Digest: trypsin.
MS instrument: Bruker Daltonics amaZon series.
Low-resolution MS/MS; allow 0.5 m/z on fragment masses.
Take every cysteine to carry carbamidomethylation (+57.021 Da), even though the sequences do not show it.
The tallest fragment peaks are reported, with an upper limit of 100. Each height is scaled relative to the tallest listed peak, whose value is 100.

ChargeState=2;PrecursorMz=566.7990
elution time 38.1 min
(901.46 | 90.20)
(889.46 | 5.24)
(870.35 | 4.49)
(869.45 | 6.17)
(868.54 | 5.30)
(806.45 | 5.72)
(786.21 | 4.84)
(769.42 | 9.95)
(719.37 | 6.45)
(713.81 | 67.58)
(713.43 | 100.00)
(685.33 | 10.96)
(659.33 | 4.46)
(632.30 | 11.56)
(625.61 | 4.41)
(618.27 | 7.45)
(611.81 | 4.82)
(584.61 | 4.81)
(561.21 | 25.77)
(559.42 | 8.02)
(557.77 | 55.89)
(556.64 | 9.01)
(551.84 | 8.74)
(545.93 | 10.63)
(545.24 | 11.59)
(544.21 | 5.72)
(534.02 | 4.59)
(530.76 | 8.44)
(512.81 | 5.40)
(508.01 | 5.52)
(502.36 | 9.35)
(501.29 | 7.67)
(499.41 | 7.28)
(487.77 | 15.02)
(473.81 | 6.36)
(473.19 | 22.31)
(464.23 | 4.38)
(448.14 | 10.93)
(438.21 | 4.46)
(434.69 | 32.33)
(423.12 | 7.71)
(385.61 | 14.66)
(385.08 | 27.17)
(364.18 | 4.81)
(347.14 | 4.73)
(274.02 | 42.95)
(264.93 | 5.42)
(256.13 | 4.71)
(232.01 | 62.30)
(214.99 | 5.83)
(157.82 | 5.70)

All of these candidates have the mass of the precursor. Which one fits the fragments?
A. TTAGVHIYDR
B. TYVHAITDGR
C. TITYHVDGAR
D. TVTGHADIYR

B fits best. Matched b and y ions per candidate: 1 for A, 15 for B, 1 for C and 0 for D.

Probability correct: 0.99
Ions assigned:
- y_2-NH3, 214.99
- y_2, 232.01
- b_2, 264.93
- y_3, 347.14
- b_3, 364.18
- y_7 2+, 385.08
- y_8 2+, 434.69
- y_4, 448.14
- a_4, 473.19
- b_4, 501.29
- p-H2O 2+, 557.77
- y_5, 561.21
- y_6, 632.30
- b_6, 685.33
- y_7, 769.42
- b_7, 786.21
- y_8, 868.54
- b_8, 901.46